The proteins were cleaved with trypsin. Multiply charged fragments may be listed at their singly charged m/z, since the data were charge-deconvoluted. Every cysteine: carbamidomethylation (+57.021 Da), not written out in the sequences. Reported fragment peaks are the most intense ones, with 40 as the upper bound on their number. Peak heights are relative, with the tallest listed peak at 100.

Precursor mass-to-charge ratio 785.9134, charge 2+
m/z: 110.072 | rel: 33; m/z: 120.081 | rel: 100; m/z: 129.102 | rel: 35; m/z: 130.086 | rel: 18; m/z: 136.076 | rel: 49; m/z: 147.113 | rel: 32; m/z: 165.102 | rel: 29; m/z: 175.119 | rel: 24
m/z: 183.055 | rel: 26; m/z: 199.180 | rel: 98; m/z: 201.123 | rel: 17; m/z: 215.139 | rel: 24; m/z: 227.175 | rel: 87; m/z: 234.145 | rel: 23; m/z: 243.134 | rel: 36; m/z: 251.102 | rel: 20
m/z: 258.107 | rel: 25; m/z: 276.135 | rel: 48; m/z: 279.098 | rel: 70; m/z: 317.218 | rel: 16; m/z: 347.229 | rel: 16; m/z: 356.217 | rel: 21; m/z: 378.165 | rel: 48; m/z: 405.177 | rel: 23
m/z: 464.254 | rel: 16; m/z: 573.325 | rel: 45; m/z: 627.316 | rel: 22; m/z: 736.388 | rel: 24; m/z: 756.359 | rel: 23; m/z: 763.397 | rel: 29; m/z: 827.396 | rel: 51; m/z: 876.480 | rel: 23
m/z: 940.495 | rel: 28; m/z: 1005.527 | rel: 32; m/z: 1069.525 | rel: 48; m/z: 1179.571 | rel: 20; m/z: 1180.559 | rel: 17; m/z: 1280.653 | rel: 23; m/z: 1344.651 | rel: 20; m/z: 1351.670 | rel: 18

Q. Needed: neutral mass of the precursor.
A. 1569.812 Da, i.e. (m/z − 1.00728) × 2.

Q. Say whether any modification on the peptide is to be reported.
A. Yes. Mods: oxidation on M10.

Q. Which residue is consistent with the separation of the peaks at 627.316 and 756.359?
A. The interval measures 129.043 and matches glutamate (E), residue mass 129.043.

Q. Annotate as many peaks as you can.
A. 147.11 -> y1, 317.22 -> y3, 464.25 -> y4, 627.32 -> y5, 756.36 -> y6, 827.40 -> y7, 1069.53 -> y9, 1344.65 -> y11, 227.18 -> b2, 129.10 -> y1-H2O, 130.09 -> y1-NH3, 763.40 -> y7-CH4SO, 876.48 -> y8-CH4SO, 1005.53 -> y9-CH4SO, 1179.57 -> y10-H2O, 1180.56 -> y10-NH3, 1280.65 -> y11-CH4SO, 199.18 -> a2, 215.14 -> int(EL-CO), 243.13 -> int(EL), 258.11 -> int(QE), 276.14 -> int(FQ), 405.18 -> int(FQE), 120.08 -> Imm-F, 136.08 -> Imm-Y

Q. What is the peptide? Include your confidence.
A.
#1 ILFQELAEYM[+15.9949]GLK	99%

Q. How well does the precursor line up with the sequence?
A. We calculate m/z 785.9129, so the error is +0.6 ppm.